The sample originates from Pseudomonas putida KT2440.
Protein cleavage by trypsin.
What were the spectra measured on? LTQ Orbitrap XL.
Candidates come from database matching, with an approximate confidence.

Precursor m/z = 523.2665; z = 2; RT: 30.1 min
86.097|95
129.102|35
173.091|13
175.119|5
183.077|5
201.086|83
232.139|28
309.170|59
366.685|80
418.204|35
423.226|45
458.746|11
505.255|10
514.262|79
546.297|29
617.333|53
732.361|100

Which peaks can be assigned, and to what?
mz,ion
732.361,y7
86.097,Imm-L/I
201.086,b2
366.685,y7++
514.262,parent-H2O++
309.170,y6++
617.333,y6
423.226,y8++
418.204,y4
546.297,y5
232.139,y2
173.091,a2
458.746,y9++
183.077,b2-H2O
175.119,y1

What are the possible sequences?
EAIN[Deamidated]AKGEGR, 99%

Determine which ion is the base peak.
For m/z 732.361, the assignment is y7: the last 7 residues (NAKGEGR), charge 1+.

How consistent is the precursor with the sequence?
The calculated m/z is 523.2673, so the error is -1.5 ppm.

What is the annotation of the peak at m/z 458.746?
The peak at m/z 458.746 is the ion y9++, which here means the last 9 residues (AINAKGEGR), charge 2+.